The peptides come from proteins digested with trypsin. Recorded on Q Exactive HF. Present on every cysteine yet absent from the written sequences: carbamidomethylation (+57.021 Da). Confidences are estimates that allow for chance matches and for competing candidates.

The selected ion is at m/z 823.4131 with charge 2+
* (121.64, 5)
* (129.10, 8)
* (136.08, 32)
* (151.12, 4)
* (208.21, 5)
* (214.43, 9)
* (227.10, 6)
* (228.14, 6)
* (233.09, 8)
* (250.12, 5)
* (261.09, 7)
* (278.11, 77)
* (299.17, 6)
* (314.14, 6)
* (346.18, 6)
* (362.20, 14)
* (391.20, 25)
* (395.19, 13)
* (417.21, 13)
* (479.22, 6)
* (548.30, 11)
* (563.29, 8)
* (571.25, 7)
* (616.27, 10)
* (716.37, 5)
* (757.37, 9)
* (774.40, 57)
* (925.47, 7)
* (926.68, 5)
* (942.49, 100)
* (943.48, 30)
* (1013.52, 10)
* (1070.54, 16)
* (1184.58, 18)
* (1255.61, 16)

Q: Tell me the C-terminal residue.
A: K, lysine.

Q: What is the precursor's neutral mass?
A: 1644.812 Da, calculated as (m/z − 1.00728) × 2.

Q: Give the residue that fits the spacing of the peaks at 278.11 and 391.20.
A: The interval measures 113.09 and matches leucine or isoleucine (L/I), residue mass 113.08.

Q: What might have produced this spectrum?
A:
  YNLANGAPAPESVTNK (confident)

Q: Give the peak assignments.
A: 129.10 (y1-H2O), 136.08 (Imm-Y), 227.10 (int(PE)), 228.14 (int(NL)), 250.12 (a2), 261.09 (b2-NH3), 278.11 (b2), 299.17 (int(NLA)), 362.20 (y3), 391.20 (b3), 548.30 (y5), 616.27 (b6-NH3), 757.37 (y7-NH3), 774.40 (y7), 925.47 (y9-NH3), 942.49 (y9), 1013.52 (y10), 1070.54 (y11), 1184.58 (y12), 1255.61 (y13)

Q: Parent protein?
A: Phosphoglucomutase (ASPBRDRAFT_26569, A0A1L9UWS2), residues 128 to 143.

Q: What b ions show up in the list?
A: b2 and b3.

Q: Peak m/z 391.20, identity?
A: The m/z 391.20 peak is b3, meaning the first 3 residues (YNL), charge 1+.

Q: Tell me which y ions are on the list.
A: y3, y5, y7, y9, y10, y11, y12 and y13.